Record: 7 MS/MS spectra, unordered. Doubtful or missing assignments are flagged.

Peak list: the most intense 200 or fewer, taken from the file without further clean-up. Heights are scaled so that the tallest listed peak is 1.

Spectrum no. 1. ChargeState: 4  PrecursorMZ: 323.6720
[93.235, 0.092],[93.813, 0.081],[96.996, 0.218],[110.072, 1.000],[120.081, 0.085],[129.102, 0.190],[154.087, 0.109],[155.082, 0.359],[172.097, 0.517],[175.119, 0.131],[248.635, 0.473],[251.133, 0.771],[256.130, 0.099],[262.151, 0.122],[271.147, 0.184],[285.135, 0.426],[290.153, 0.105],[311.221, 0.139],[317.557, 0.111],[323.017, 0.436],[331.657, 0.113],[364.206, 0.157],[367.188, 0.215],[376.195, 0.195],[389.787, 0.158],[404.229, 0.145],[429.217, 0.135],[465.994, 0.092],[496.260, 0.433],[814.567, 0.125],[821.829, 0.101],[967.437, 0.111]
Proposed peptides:
1) HFGKAPGTPHSR: fairly confident, 90%
Interpreted peaks:
mz,ion
110.072,imm H
120.081,imm F
155.082,int. PG
175.119,y1
248.635,y4++
251.133,y7+++
256.130,int. PGT
262.151,y2
271.147,b5++
285.135,b2
290.153,y5-H2O++
367.188,y7-H2O++
376.195,y7++
404.229,int. FGKA
496.260,y4

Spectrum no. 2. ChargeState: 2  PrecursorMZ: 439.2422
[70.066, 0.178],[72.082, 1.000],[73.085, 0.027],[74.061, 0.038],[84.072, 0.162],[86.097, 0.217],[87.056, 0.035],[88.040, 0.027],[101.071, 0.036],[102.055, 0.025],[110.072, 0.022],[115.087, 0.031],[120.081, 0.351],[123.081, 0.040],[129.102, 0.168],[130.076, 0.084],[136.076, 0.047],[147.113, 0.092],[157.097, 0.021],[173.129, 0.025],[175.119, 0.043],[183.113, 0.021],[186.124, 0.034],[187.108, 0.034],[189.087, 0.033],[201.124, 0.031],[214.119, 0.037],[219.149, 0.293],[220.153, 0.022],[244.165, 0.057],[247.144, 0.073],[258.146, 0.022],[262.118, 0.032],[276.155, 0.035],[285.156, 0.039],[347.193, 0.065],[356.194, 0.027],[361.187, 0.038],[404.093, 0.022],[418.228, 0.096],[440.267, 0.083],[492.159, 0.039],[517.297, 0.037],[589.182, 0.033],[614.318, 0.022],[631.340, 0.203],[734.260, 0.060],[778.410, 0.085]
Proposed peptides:
1) VFNVAAEK: confident, 99%
Interpreted peaks:
mz,ion
72.082,imm V
73.085,imm V isotope
87.056,imm N
102.055,imm E
120.081,imm F
129.102,y1-H2O
147.113,y1
186.124,int. NV-CO
214.119,int. NV
219.149,a2
220.153,a2 isotope
247.144,b2
258.146,y2-H2O
262.118,int. FN
276.155,y2
285.156,int. NVA
347.193,y3
356.194,int. NVAA
361.187,b3
418.228,y4
517.297,y5
614.318,y6-NH3
631.340,y6
778.410,y7

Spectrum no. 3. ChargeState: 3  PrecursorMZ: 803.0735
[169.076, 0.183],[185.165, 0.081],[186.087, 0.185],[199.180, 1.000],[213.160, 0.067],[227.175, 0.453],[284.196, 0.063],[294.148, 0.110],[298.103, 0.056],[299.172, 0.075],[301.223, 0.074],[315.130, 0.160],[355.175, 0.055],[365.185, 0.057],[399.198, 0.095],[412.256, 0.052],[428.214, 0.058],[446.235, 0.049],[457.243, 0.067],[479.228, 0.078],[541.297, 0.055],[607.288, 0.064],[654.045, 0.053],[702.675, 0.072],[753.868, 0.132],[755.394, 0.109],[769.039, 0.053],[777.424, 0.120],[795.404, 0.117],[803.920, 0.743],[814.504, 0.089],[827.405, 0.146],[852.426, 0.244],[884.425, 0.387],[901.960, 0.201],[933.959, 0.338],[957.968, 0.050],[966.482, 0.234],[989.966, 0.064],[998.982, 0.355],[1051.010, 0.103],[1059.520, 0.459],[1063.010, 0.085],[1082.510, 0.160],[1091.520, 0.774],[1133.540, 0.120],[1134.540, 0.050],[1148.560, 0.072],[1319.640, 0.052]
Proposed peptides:
1) LLGQEVNFNQATRDTIQNAM[Oxidation]K: confident, 99%
Interpreted peaks:
mz,ion
186.087,int. GQ
199.180,a2
227.175,b2
284.196,b3
294.148,y2
299.172,int. LGQ
315.130,int. GQE
365.185,y3
412.256,b4
428.214,int. LGQE
457.243,int. TIQN
479.228,y4
541.297,b5
607.288,y5
753.868,y13++
795.404,y14-CH4SO++
827.405,y14++
852.426,y15-CH4SO++
884.425,y15++
901.960,y16-CH4SO++
933.959,y16++
989.966,y17-NH3++
1082.510,y19-NH3++

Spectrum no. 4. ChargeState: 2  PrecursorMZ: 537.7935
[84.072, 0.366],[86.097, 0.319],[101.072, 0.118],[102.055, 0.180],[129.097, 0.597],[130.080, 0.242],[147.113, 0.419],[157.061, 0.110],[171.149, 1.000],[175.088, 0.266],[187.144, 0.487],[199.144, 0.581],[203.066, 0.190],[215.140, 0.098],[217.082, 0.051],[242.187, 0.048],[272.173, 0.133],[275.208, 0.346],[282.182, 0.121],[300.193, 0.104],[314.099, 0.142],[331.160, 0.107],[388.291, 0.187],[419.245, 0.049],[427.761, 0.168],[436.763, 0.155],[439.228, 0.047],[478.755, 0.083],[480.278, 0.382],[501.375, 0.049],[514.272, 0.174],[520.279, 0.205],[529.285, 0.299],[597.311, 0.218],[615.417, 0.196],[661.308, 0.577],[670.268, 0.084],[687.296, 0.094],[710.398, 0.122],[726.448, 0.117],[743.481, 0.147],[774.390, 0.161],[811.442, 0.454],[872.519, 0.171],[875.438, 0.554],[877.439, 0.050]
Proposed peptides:
1) DSLENQLKK: tentative, 50%
2) DSELNQLKK: doubtful, 30%
Two adjacent residues could be the other way round.
Interpreted peaks, assuming the first:
mz,ion
86.097,imm L/I
101.072,imm Q
102.055,imm E
147.113,y1
203.066,b2
275.208,y2
388.291,y3
427.761,y7-H2O++
436.763,y7++
480.278,y8++
529.285,parent-NH3++
670.268,b6-NH3
687.296,b6
872.519,y7
Likely also present: VVTIM[Oxidation]QNPR (2+), giving b2 199.144, y2 272.173, b3 300.193, y4 514.272, y5 661.308, y6 774.390, y7 875.438

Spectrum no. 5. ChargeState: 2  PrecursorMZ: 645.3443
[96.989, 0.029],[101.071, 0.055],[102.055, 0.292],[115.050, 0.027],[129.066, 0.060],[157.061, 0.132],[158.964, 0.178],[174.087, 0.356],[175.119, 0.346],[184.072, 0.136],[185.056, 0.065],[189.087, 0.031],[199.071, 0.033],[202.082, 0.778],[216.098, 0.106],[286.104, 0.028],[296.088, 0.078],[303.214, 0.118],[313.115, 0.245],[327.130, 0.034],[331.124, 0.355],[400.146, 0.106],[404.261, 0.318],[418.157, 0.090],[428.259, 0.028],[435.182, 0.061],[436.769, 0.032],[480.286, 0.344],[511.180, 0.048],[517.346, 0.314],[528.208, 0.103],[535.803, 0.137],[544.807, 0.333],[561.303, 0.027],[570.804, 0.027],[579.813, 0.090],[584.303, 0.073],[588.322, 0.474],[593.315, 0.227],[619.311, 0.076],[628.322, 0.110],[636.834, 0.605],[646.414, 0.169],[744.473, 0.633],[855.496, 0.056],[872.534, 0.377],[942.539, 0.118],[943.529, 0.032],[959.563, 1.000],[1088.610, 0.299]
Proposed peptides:
1) NSESQVQLTKR: confident, 99%
Interpreted peaks:
mz,ion
101.071,imm Q
102.055,imm E
174.087,a2
175.119,y1
184.072,b2-H2O
185.056,b2-NH3
202.082,b2
216.098,int. SQ
303.214,y2
313.115,b3-H2O
331.124,b3
400.146,b4-H2O
404.261,y3
418.157,b4
428.259,y7-NH3++
436.769,y7++
480.286,y8++
517.346,y4
528.208,b5-H2O
535.803,y9-H2O++
544.807,y9++
579.813,y10-NH3++
588.322,y10++
636.834,parent-NH3++
744.473,y6
872.534,y7
942.539,y8-NH3
959.563,y8
1088.610,y9

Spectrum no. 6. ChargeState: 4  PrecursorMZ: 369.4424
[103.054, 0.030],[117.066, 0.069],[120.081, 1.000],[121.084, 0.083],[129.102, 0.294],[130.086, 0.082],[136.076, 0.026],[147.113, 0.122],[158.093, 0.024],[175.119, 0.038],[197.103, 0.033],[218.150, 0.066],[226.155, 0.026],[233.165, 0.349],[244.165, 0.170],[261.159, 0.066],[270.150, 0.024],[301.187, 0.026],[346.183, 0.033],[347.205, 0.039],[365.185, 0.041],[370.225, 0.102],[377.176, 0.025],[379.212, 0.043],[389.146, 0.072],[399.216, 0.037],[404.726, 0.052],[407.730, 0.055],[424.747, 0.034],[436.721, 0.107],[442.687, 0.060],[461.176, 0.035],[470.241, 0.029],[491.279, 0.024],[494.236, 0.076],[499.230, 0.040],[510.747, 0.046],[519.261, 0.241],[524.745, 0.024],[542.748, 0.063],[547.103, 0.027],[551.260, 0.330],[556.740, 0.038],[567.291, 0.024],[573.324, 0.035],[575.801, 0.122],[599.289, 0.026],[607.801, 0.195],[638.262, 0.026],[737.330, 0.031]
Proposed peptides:
1) IFLNDDRHVM[Oxidation]AK: confident, 99%
Interpreted peaks:
mz,ion
120.081,imm F
121.084,imm F isotope
129.102,y1-H2O
130.086,y1-NH3
147.113,y1
218.150,y2
233.165,a2
261.159,b2
301.187,y3-CH4SO
365.185,y3
379.212,y6++
404.726,y7-CH4SO++
436.721,y7++
494.236,y8++
519.261,y9-CH4SO++
542.748,y9-NH3++
551.260,y9++
575.801,y10-CH4SO++
599.289,y10-NH3++
607.801,y10++

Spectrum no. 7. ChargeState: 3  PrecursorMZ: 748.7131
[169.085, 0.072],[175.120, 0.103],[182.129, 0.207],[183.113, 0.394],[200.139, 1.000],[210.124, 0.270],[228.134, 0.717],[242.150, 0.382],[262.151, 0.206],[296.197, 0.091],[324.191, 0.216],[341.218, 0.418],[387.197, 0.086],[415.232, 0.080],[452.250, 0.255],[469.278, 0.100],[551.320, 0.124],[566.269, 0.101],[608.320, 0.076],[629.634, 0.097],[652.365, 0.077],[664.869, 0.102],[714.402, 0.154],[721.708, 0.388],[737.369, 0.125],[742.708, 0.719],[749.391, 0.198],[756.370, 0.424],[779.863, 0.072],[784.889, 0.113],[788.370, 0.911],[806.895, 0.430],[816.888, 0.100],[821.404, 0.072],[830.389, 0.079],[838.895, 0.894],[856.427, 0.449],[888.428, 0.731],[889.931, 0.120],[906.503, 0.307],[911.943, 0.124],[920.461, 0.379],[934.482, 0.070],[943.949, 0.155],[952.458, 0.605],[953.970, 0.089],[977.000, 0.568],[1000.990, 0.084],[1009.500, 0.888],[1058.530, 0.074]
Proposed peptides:
1) QVLQVTPFAERHGAATM[Oxidation]ESR: fairly confident, 90%
Interpreted peaks:
mz,ion
175.120,y1
200.139,a2
210.124,b2-H2O
228.134,b2
242.150,int. LQ
262.151,y2
324.191,b3-NH3
341.218,b3
452.250,b4-NH3
469.278,b4
551.320,b5-NH3
566.269,y10++
652.365,b6-NH3
742.708,parent-H2O+++
756.370,y14-CH4SO++
779.863,y14-NH3++
788.370,y14++
806.895,y15-CH4SO++
838.895,y15++
856.427,y16-CH4SO++
888.428,y16++
920.461,y17-CH4SO++
943.949,y17-NH3++
952.458,y17++
1058.530,y19++

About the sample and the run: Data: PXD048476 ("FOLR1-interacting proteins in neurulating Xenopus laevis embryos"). The sample originates from Xenopus laevis. The study asks how folate receptor 1 (FOLR1) acts during neural tube formation beyond its role in folate transport. FOLR1 was immunoprecipitated from lysates of neurulating Xenopus laevis embryos, and the co-precipitated proteins were identified by LC-MS/MS. Control immunoprecipitations used anti-GFP antibody or normal rabbit IgG. Stage 16 embryo lysates; FOLR1 immunoprecipitation with cross-linked protein G beads; short SDS-PAGE run; in-gel trypsin digestion; nanoLC C18 separation on Q Exactive Plus; top 15 HCD data-dependent acquisition; X! Tandem search. The proteins were cleaved with trypsin.